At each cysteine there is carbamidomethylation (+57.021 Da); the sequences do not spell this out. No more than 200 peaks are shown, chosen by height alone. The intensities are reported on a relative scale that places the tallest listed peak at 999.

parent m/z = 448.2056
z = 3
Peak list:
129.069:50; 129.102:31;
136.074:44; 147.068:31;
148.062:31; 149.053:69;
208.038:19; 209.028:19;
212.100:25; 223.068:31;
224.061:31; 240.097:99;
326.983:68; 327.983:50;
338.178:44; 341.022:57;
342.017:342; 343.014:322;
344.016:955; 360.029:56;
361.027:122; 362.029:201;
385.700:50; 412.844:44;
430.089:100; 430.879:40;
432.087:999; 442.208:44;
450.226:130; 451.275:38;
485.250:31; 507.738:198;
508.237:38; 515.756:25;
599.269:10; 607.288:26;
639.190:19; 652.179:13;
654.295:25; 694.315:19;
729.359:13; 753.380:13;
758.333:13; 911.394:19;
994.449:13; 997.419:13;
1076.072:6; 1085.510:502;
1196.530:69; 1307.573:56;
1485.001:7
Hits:
1) EQADEERYFR, probability 99%
Mass error: +0.0 ppm; Matched intensity: 24%
Identified fragments:
485.250: y_3
385.700: y_5++
450.226: y_6++
507.738: y_7++
1085.510: y_8
607.288: y_9++
753.380: y_5-NH3
1196.530: y_9-NH3
240.097: b_2-H2O
442.208: precursor-H2O+++
136.074: Imm-Y
508.237: y_7++ 13C

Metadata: Sample origin: Sus scrofa domesticus. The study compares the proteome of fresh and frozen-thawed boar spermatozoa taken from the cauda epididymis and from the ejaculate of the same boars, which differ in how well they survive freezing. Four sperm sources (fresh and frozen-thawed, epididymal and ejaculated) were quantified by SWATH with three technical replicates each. Experimental condition: material: spermatozoa. Protease for the digest: trypsin. Tandem mass spectra were obtained on TripleTOF 5600.